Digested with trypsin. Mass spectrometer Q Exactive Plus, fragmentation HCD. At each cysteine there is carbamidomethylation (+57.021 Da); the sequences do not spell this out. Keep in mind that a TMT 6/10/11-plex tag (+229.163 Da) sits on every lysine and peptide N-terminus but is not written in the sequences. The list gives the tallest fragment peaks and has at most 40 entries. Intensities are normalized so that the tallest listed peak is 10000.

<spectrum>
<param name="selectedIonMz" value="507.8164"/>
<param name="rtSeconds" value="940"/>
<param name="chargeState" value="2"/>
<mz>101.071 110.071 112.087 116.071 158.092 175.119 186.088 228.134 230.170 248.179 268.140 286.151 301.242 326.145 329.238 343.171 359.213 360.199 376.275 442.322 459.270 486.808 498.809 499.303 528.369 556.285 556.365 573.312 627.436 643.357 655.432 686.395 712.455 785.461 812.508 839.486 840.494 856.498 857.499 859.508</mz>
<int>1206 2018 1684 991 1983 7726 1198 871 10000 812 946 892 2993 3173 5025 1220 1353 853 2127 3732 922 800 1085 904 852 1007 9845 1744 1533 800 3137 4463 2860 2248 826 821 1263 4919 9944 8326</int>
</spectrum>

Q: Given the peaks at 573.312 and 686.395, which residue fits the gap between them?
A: Spacing 113.083 -> leucine or isoleucine (L/I), residue mass 113.084.

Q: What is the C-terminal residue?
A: Arginine [R].

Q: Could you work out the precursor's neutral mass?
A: Multiplying (m/z − 1.00728) by 2 gives a neutral mass of 1013.618 Da.

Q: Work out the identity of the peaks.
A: 175.119: y1 +R; 360.199: y3 +GQ; 459.270: y4 +V; 573.312: y5 +N; 686.395: y6 +I; 329.238: b1 +V; 442.322: b2 +I; 556.365: b3 +N; 655.432: b4 +V; 712.455: b5 +G; 158.092: y1-NH3; 286.151: y2-NH3; 343.171: y3-NH3; 556.285: y5-NH3; 301.242: a1; 528.369: a3; 627.436: a4; 498.809: parent-H2O++; 499.303: parent-NH3++; 186.088: internal-GQ; 228.134: internal-IN; 101.071: immonium Q; 112.087: immonium R-NH3; 230.170: whole tag

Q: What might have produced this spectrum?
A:
1. VINVGQR	very high, 99%

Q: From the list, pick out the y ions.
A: y1, y3, y4, y5 and y6.

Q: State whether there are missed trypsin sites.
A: No missed cleavages.

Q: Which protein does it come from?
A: 6-phosphofructo-2-kinase/fructose-2,6-bisphosphatase 2 (PFKFB2, A0A8V1AI32), residues 386 to 392.